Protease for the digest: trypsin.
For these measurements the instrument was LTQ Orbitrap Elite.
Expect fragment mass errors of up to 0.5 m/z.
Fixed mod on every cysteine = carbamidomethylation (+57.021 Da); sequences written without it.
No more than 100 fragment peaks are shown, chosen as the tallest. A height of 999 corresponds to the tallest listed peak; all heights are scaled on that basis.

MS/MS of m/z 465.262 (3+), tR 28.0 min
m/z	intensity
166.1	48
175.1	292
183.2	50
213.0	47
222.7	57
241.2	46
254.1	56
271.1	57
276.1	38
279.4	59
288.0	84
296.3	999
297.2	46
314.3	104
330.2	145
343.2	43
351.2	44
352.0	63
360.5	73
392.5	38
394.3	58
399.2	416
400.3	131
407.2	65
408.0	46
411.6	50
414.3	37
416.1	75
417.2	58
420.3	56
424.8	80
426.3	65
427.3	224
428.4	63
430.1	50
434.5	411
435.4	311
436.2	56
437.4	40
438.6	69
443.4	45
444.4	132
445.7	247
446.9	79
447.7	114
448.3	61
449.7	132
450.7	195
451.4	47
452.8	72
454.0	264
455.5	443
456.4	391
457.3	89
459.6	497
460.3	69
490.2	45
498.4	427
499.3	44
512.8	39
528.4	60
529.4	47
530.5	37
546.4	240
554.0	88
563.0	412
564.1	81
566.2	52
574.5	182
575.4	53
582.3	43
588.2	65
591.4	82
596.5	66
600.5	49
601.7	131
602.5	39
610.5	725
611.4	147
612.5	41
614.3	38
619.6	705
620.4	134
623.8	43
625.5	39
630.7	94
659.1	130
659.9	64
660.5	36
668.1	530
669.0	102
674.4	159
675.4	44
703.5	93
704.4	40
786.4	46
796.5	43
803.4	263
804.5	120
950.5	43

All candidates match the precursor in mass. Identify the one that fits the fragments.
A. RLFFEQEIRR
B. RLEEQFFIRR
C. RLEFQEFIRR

Choose C, RLEFQEFIRR. b and y ions that find a matching peak: 13 for A, 14 for B and 17 for C.

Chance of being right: 99%
Identified fragments:
y1: 175.1
y4++: 296.3
y2-NH3: 314.3
b3: 399.2
b3 isotope: 400.3
y6++: 424.8
y3-H2O: 426.3
y3-NH3: 427.3
y3-NH3 isotope: 428.4
y3: 444.4
parent-H2O+++: 459.6
y7++: 498.4
b4: 546.4
y8-H2O++: 554.0
y8++: 563.0
y4: 591.4
b9++: 610.5
y9++: 619.6
b5: 674.4
b5 isotope: 675.4
b6: 803.4
b6 isotope: 804.5
b7: 950.5